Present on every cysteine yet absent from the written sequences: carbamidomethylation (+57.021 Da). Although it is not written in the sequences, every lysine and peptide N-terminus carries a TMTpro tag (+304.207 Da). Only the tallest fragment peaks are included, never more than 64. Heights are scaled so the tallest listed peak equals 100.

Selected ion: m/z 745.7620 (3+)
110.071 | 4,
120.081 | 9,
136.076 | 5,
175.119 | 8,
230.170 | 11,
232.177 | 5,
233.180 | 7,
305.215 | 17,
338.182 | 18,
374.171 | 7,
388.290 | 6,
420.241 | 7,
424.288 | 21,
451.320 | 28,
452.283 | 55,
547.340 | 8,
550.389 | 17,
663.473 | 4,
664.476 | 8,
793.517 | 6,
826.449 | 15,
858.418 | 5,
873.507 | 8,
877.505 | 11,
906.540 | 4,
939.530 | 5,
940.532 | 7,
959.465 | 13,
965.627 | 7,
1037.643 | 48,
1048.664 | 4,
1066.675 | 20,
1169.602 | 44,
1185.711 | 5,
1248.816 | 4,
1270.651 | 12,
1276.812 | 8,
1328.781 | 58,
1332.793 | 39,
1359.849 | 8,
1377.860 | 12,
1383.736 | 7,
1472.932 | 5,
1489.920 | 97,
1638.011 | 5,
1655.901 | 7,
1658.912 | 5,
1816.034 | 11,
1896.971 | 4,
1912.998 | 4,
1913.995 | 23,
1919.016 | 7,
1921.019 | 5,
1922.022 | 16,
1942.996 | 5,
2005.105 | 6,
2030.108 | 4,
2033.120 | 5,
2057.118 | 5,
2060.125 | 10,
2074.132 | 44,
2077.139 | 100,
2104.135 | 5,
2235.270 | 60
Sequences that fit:
  DKLTPITIFMEYR [confident, 99%]
Molecular formula: C91[13C]14H169N19[15N]4O27S | Calculated mass: 2234.2630 Da | Mass error: +0.5 ppm | Explained intensity: 28% | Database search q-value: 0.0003 | Protein match: Integrin subunit alpha V (Itgav, F1LZX9) | Organism: Rattus norvegicus
Assigned peaks: 120.081 F immonium; 136.076 Y immonium; 175.119 y1; 305.215 cleaved tag; 338.182 y2; 420.241 b1; 858.418 y6; 959.465 y7; 965.627 b3; 1048.664 b4-18; 1066.675 b4; 1169.602 y9; 1248.816 a6; 1270.651 y10; 1276.812 b6; 1359.849 b7-18; 1377.860 b7; 1383.736 y11; 1472.932 b8-18; 1638.011 b9; 1816.034 y12; 2235.270 prec

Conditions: Origin (species): Rattus norvegicus. Sample conditions: material: hippocampus; time: aged (70 weeks old at start); tmt mix: ethanol gavage and water gavage rats; fraction: 18. Enzymatic digestion was performed using trypsin. The mass spectrometer was Q Exactive HF.